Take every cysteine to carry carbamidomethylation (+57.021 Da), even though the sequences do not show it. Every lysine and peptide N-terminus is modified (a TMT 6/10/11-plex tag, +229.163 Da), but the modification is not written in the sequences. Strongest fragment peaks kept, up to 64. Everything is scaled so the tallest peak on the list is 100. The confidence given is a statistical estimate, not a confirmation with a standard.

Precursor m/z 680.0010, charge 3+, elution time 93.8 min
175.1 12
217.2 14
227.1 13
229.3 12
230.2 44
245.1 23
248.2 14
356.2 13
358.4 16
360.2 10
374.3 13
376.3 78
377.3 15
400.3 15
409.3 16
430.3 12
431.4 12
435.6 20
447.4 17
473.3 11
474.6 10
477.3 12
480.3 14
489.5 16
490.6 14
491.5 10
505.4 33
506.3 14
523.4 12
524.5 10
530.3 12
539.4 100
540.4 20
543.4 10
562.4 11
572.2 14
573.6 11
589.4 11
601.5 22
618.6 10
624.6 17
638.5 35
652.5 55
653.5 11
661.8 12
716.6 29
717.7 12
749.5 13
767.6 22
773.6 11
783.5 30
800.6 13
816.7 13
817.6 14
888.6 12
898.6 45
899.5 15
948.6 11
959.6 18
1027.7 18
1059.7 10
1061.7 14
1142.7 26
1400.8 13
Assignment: GAFFMDEDEEVYK (prob. 0.99)
Calculated mass: 2036.9807 Da | Precursor mass error: +0.2 ppm | Share of listed intensity explained: 46% | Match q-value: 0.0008 | Species: Homo sapiens
Peak labels:
y1	376.3
y2	539.4
y3	638.5
y4	767.6
b2	358.4
b3	505.4
b4	652.5
b5	783.5
b6	898.6
b7	1027.7
b8	1142.7
b8²⁺	572.2
b10	1400.8
a3	477.3
y1 13C	377.3
y2 13C	540.4
b4 13C	653.5
b6 13C	899.5

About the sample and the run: The sample under study is from Homo sapiens. Enzyme: trypsin. Which instrument and fragmentation? Orbitrap Fusion and HCD. Low-resolution MS/MS; allow 0.5 m/z on fragment masses.